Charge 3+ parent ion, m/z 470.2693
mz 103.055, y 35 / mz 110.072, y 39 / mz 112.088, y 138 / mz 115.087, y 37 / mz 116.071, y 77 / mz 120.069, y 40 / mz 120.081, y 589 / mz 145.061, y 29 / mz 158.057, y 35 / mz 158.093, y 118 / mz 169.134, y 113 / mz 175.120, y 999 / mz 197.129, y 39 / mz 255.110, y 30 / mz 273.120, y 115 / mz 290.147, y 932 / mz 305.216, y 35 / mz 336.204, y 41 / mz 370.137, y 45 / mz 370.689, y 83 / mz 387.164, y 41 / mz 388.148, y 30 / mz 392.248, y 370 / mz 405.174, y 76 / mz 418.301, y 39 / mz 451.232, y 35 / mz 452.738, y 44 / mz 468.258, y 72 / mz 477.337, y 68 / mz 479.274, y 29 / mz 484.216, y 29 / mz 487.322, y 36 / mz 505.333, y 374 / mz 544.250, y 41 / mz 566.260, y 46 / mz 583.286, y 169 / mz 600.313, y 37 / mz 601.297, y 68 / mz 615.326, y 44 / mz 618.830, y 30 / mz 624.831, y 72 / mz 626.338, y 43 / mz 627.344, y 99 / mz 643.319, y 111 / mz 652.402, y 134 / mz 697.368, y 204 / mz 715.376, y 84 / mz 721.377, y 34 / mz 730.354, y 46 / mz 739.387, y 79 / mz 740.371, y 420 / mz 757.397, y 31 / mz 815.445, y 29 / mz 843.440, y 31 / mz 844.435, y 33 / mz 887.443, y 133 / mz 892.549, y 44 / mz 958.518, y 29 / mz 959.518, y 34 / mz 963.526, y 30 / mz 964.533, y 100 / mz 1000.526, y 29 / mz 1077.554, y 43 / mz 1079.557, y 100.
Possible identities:
1) [TMTpro]-SLFPVRDDR - 0.99
Modified residues: a TMTpro tag on the N-terminus
Formula: C56[13C]7H102N16[15N]2O18
Calculated mass: 1407.7795 Da
Precursor mass error: +4.7 ppm
Protein: Kinesin family member 13B (Kif13b, A0A286YCV9)
Species: Mus musculus
Fragment matches: 112.09: Imm-R-NH3, 120.08: Imm-F, 158.09: y(1)-NH3, 169.13: internal-PV-CO, 175.12: y(1), 197.13: internal-PV, 273.12: y(2)-NH3, 290.15: y(2), 305.22: intact tag, 370.69: y(6)-NH3 2+, 387.16: y(3)-H2O, 388.15: y(3)-NH3, 392.25: b(1), 405.17: y(3), 452.74: y(7) 2+, 468.26: internal-PVRD, 477.34: a(2), 487.32: b(2)-H2O, 505.33: b(2), 544.25: y(4)-NH3, 583.29: internal-PVRDD, 643.32: y(5)-NH3, 652.40: b(3), 739.39: y(6)-H2O, 740.37: y(6)-NH3, 757.40: y(6), 887.44: y(7)-NH3, 1000.53: y(8)-NH3

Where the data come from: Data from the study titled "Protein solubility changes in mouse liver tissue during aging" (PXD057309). The sample derives from Mus musculus. Liver fractions run on short gels, in-gel trypsin digestion, TMT 18-plex labelling, pooled, basic pH reverse-phase offline fractionation, nano C18 acidic LC-MS/MS (90 min) in data-dependent HCD mode. Experimental condition: run type: fraction series; material: liver; fraction: 48. Peptides were generated by digestion with trypsin. Which instrument and fragmentation? Orbitrap Exploris 480 and HCD.